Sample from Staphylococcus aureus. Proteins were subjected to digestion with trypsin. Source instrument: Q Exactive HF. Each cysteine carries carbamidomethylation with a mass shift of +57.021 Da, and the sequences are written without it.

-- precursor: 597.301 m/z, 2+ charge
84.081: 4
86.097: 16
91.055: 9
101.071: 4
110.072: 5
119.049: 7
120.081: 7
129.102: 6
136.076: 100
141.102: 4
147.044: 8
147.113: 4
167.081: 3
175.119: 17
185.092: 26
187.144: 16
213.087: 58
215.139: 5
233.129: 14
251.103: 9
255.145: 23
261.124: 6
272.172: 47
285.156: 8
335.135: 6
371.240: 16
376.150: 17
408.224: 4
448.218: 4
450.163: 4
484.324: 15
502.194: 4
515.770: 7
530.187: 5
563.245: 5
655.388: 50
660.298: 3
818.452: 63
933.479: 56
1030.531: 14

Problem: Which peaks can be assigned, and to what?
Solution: y1 +R at 175.119; y2 +P at 272.172; y3 +V at 371.240; y4 +L at 484.324; y6 +GN at 655.388; y7 +Y at 818.452; y8 +D at 933.479; y9 +P at 1030.531; y9^2 at 515.770; b2 +YP at 261.124; b3 +D at 376.150; y2-NH3 at 255.145; a2 at 233.129; internal-PD-CO at 185.092; internal-PD at 213.087; internal-GNL at 285.156; internal-YGN at 335.135; internal-YGNL at 448.218; internal-DYGN at 450.163; internal-PDYGNL at 660.298; L/I immonium at 86.097; Y immonium at 136.076

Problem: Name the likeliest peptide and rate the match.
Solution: {"YPDYGNLVPR": "very high"}

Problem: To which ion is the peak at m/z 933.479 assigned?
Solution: m/z: 933.479 | Ion: y8 | Description: the last 8 residues (DYGNLVPR), charge 1+